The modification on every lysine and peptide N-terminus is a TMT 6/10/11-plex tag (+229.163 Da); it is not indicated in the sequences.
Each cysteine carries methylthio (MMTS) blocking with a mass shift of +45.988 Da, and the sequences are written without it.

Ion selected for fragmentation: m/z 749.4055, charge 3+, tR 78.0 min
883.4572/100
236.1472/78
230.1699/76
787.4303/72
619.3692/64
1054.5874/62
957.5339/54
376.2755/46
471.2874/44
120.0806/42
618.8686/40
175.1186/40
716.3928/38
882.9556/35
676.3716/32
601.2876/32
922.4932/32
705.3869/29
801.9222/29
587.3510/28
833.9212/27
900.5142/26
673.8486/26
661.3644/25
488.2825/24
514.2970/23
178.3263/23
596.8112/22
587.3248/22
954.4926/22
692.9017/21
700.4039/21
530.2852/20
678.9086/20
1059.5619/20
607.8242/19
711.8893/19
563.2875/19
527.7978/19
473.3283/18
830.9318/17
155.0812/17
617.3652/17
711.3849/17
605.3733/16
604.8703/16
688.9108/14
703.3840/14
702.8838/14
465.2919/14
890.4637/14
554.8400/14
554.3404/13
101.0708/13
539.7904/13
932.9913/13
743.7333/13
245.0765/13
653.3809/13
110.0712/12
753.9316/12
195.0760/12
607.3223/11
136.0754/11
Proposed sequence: RW[Dioxidation]LVLCNPGLAEVIAER, fairly confident, 85%
Modifications: dioxidation on W2; Elemental formula: C96[13C]4H165N26[15N]O27S2; Mass error: +1.4 ppm; Intensity explained: 31%; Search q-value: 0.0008; Observed mass: 2245.195 Da; Order not fixed by the main ion series: R1-L5, I14-E16
Fragment matches:
175.1186  y1
488.2825  y4
587.3510  y5
716.3928  y6
787.4303  y7
900.5142  y8
957.5339  y9
1054.5874  y10
527.7978  y10++
465.2919  b5++
539.7904  b6++
596.8112  b7++
673.8486  b9++
700.4039  b3-NH3
743.7333  prec-NH3+++
230.1699  tag ion

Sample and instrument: Sample: Mus musculus. Conditions of this sample: strain: C57BL/6J; material: quadriceps muscle; extract: TiO2 phosphopeptide enrichment (acetyl-lysine flow-through); sex: male; mixed groups: young, aged, aged + Corylin, pooled reference. Proteolytic enzyme: trypsin. The data come from Orbitrap Fusion Lumos.